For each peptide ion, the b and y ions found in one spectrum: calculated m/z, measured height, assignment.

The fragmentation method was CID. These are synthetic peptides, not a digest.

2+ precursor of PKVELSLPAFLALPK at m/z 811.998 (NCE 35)
ion 856.53: 100 y8
ion 767.47: 76 b7
ion 1056.65: 65 y10
ion 1379.83: 36 b13
ion 1397.84: 33 y13
ion 567.35: 28 b5
ion 969.61: 28 y9
ion 1169.73: 26 y11
ion 1298.77: 26 y12
ion 654.38: 18 b6
ion 1266.75: 10 b12
ion 763.47: 9 y14^2+
ion 325.22: 8 b3
ion 454.27: 7 b4
ion 244.17: 6 y2
ion 1082.62: 5 b10
ion 1195.71: 4 b11
ion 357.25: 4 y3
ion 541.37: 4 y5
ion 688.44: 4 y6
ion 428.29: 3 y4
ion 759.48: 3 y7
ion 585.37: 2 y11^2+
ion 935.56: 2 b9
ion 633.88: 2 b12^2+
ion 468.28: 2 b9^2+
ion 864.52: 1 b8
ion 598.36: 1 b11^2+
ion 690.42: 1 b13^2+
ion 699.42: 1 y13^2+
ion 226.15: 1 b2
ion 738.94: 1 b14^2+
ion 384.24: 1 b7^2+
ion 1525.94: 1 y14
ion 485.31: 1 y9^2+
ion 1476.88: 1 b14

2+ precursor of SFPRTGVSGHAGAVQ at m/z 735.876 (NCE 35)
ion 662.84: 100 b14^2+
ion 613.31: 73 b13^2+
ion 618.83: 33 y13^2+
ion 1026.51: 14 b10
ion 726.35: 12 y8
ion 577.79: 10 b12^2+
ion 549.28: 9 b11^2+
ion 1097.55: 7 b11
ion 513.76: 6 b10^2+
ion 589.31: 6 b5
ion 692.36: 6 y14^2+
ion 745.40: 4 b7
ion 1236.64: 3 y13
ion 639.32: 3 y7
ion 646.33: 3 b6
ion 1225.61: 3 b13
ion 1324.68: 3 b14
ion 983.49: 2 y11
ion 889.45: 2 b9
ion 832.43: 2 b8
ion 445.23: 2 b9^2+
ion 445.24: 2 y5
ion 582.30: 2 y6
ion 488.26: 2 b4
ion 374.20: 2 y4
ion 246.14: 1 y2
ion 825.42: 1 y9
ion 1154.57: 1 b12
ion 882.44: 1 y10
ion 1139.59: 1 y12
ion 492.25: 1 y11^2+
ion 235.11: 1 b2
ion 317.18: 1 y3
ion 373.20: 1 b7^2+
ion 413.21: 1 y9^2+
ion 332.16: 1 b3
ion 363.68: 1 y8^2+
ion 320.16: 1 y7^2+

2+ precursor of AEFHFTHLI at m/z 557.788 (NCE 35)
ion 492.24: 100 b8^2+
ion 457.75: 46 y7^2+
ion 435.70: 40 b7^2+
ion 870.39: 19 b7
ion 522.27: 15 y8^2+
ion 483.29: 15 y4
ion 630.36: 12 y5
ion 485.21: 10 b4
ion 245.19: 9 y2
ion 384.21: 8 y6^2+
ion 767.42: 8 y6
ion 632.28: 7 b5
ion 914.49: 6 y7
ion 382.24: 5 y3
ion 983.47: 5 b8
ion 243.11: 4 b4^2+
ion 733.33: 3 b6
ion 201.09: 3 b2
ion 348.16: 2 b3
ion 242.15: 2 y4^2+
ion 367.17: 1 b6^2+
ion 1043.53: 1 y8

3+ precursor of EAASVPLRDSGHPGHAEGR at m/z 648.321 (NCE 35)
ion 743.37: 100 y14^2+
ion 723.35: 85 y7
ion 502.74: 57 y10^2+
ion 362.18: 54 y7^2+
ion 856.41: 40 b17^2+
ion 871.94: 35 y17^2+
ion 610.80: 29 b12^2+
ion 836.42: 28 y16^2+
ion 939.49: 21 b9
ion 1220.60: 21 b12
ion 232.14: 16 y2
ion 792.90: 16 y15^2+
ion 569.28: 13 y5
ion 626.30: 12 y6
ion 432.22: 10 y4
ion 458.22: 9 b5
ion 285.14: 8 y5^2+
ion 430.71: 7 y8^2+
ion 638.30: 7 y12^2+
ion 1083.54: 7 b11
ion 791.89: 6 b16^2+
ion 687.84: 5 b14^2+
ion 361.18: 4 y3
ion 313.65: 4 y6^2+
ion 907.46: 3 y18^2+
ion 555.28: 3 b6
ion 1004.47: 2 y10
ion 272.12: 2 b3
ion 560.25: 2 y11^2+
ion 459.22: 2 y9^2+
ion 756.37: 2 b15^2+
ion 201.09: 2 b2
ion 824.46: 2 b8
ion 359.16: 1 b4
ion 1026.52: 1 b10
ion 694.84: 1 y13^2+
ion 470.25: 1 b9^2+
ion 668.36: 1 b7
ion 1119.49: 1 y11
ion 860.41: 1 y8
ion 917.43: 1 y9
ion 659.33: 1 b13^2+

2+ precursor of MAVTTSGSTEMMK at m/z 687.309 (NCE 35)
ion 1072.46: 100 y10
ion 971.42: 94 y9
ion 783.34: 87 y7
ion 870.37: 82 y8
ion 586.27: 50 y11^2+
ion 591.28: 49 b6
ion 639.28: 36 y5
ion 1227.51: 33 b12
ion 302.15: 32 b3
ion 1171.53: 31 y11
ion 726.32: 29 y6
ion 504.25: 25 b5
ion 486.21: 24 y9^2+
ion 403.20: 22 b4
ion 409.19: 20 y3
ion 1096.46: 20 b11
ion 538.24: 18 y4
ion 648.30: 17 b7
ion 965.42: 15 b10
ion 203.08: 14 b2
ion 278.15: 14 y2
ion 536.74: 13 y10^2+
ion 392.17: 9 y7^2+
ion 836.38: 9 b9
ion 1242.57: 5 y12
ion 735.33: 3 b8
ion 363.66: 2 y6^2+

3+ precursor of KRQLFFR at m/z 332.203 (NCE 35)
ion 322.19: 100 y2
ion 469.26: 80 y3
ion 433.75: 60 y6^2+
ion 235.13: 16 y3^2+
ion 175.12: 9 y1
ion 355.70: 9 y5^2+
ion 263.68: 7 b4^2+
ion 582.34: 5 y4
ion 410.75: 5 b6^2+
ion 291.67: 4 y4^2+
ion 413.26: 3 b3
ion 285.20: 3 b2
ion 207.13: 2 b3^2+
ion 161.60: 2 y2^2+
ion 143.11: 1 b2^2+
ion 710.40: 1 y5
ion 526.35: 1 b4
ion 337.21: 1 b5^2+
ion 673.41: 1 b5

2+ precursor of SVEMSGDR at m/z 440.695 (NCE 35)
ion 694.28: 100 y6
ion 187.11: 32 b2
ion 565.24: 27 y5
ion 347.17: 27 y3
ion 347.64: 27 y6^2+
ion 434.20: 19 y4
ion 316.15: 15 b3
ion 175.12: 8 y1
ion 534.22: 7 b5
ion 290.15: 6 y2
ion 591.24: 4 b6
ion 397.18: 3 y7^2+
ion 706.27: 2 b7
ion 447.19: 2 b4
ion 283.12: 1 y5^2+
ion 793.35: 1 y7

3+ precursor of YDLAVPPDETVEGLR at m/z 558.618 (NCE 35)
ion 562.29: 100 b5
ion 463.22: 55 b4
ion 392.18: 28 b3
ion 279.10: 24 b2
ion 459.73: 22 y8^2+
ion 698.38: 14 y13^2+
ion 508.26: 10 y9^2+
ion 641.84: 10 y12^2+
ion 606.32: 10 y11^2+
ion 474.27: 7 y4
ion 345.22: 6 y3
ion 659.34: 4 b6
ion 674.38: 4 y6
ion 573.34: 3 y5
ion 175.12: 3 y1
ion 402.22: 3 y7^2+
ion 803.43: 2 y7
ion 755.89: 2 y14^2+
ion 918.45: 2 y8
ion 1015.51: 2 y9
ion 871.42: 2 b8
ion 288.20: 1 y2
ion 287.17: 1 y5^2+
ion 173.12: 1 y3^2+
ion 337.70: 1 y6^2+
ion 756.39: 1 b7
ion 1112.56: 1 y10
ion 1000.46: 1 b9

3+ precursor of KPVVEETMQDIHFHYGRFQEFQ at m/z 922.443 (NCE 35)
ion 804.89: 100 y12^2+
ion 911.44: 60 y7
ion 1270.59: 48 y20^2+
ion 1270.63: 48 b11
ion 1171.52: 44 y18^2+
ion 1172.07: 44 b19^2+
ion 1157.55: 41 b10
ion 1211.56: 37 y9
ion 1074.50: 30 y8
ion 1310.13: 25 b21^2+
ion 1042.48: 23 y16^2+
ion 1042.52: 23 b9
ion 846.41: 21 b14^2+
ion 704.35: 17 b12^2+
ion 1108.04: 17 b18^2+
ion 1107.00: 17 y17^2+
ion 748.35: 16 y11^2+
ion 1358.63: 14 y10
ion 679.82: 13 y10^2+
ion 777.88: 11 b13^2+
ion 862.40: 9 y13^2+
ion 1034.51: 9 b17^2+
ion 783.42: 9 b7
ion 991.95: 8 y15^2+
ion 914.47: 8 b8
ion 424.29: 7 b4
ion 682.38: 7 b6
ion 606.28: 5 y9^2+
ion 1495.69: 5 y11
ion 854.42: 4 y6
ion 553.33: 4 b5
ion 698.31: 3 y5
ion 1407.69: 3 b12
ion 325.22: 2 b3
ion 1608.77: 2 y12
ion 956.46: 2 b16^2+
ion 294.14: 2 y2
ion 1554.76: 2 b13
ion 551.25: 1 y4
ion 1723.80: 1 y13
ion 537.75: 1 y8^2+
ion 423.19: 1 y3
ion 277.17: 1 b5^2+
ion 521.77: 1 b9^2+
ion 579.28: 1 b10^2+
ion 392.22: 1 b7^2+
ion 456.22: 1 y7^2+
ion 1691.82: 1 b14
ion 1851.86: 1 y14

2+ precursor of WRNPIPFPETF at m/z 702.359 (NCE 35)
ion 667.37: 100 b5
ion 737.35: 81 y6
ion 911.49: 50 b7
ion 493.23: 44 y4
ion 619.82: 22 b10^2+
ion 1137.58: 6 b9
ion 267.13: 5 y2
ion 640.30: 4 y5
ion 1061.53: 4 y9
ion 457.23: 4 b3
ion 764.42: 3 b6
ion 569.30: 3 b9^2+
ion 343.19: 3 b2
ion 947.49: 3 y8
ion 554.28: 2 b4
ion 504.77: 1 b8^2+
ion 1238.63: 1 b10
ion 850.43: 1 y7
ion 1008.54: 1 b8
ion 396.18: 1 y3
ion 382.71: 1 b6^2+
ion 456.25: 1 b7^2+
ion 1217.63: 1 y10
ion 334.19: 1 b5^2+
ion 609.32: 1 y10^2+

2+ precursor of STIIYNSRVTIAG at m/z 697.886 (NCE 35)
ion 616.38: 100 y6
ion 660.37: 67 b12^2+
ion 624.85: 38 b11^2+
ion 1135.61: 16 b10
ion 568.31: 15 b10^2+
ion 1034.56: 11 b9
ion 603.85: 11 y11^2+
ion 980.52: 10 y9
ion 935.49: 9 b8
ion 817.45: 6 y8
ion 1093.60: 4 y10
ion 1248.69: 4 b11
ion 415.26: 4 b4
ion 460.28: 4 y5
ion 260.16: 3 y3
ion 578.32: 3 b5
ion 517.79: 3 b9^2+
ion 361.21: 2 y4
ion 302.17: 2 b3
ion 703.41: 2 y7
ion 1206.68: 1 y11
ion 654.37: 1 y12^2+
ion 547.30: 1 y10^2+
ion 468.25: 1 b8^2+
ion 779.39: 1 b7
ion 409.23: 1 y8^2+
ion 490.76: 1 y9^2+
ion 352.21: 1 y7^2+
ion 308.69: 1 y6^2+

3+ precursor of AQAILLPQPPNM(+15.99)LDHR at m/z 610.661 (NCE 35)
ion 815.94: 100 y14^2+
ion 723.88: 61 y12^2+
ion 780.42: 24 y13^2+
ion 667.34: 24 y11^2+
ion 498.24: 18 y8^2+
ion 271.14: 10 b3
ion 384.22: 9 b4
ion 995.47: 6 y8
ion 200.10: 6 b2
ion 497.31: 6 b5
ion 312.18: 4 y2
ion 835.50: 1 b8
ion 427.20: 1 y3
ion 562.27: 1 y9^2+
ion 449.71: 1 y7^2+
ion 898.42: 1 y7
ion 540.29: 1 y4
ion 801.37: 1 y6
ion 687.32: 1 y5
ion 344.17: 1 y5^2+
ion 707.45: 1 b7
ion 1220.58: 1 y10
ion 401.19: 1 y6^2+
ion 214.11: 1 y3^2+
ion 175.12: 1 y1
ion 932.56: 1 b9
ion 1123.53: 1 y9
ion 1143.65: 1 b11
ion 610.80: 1 y10^2+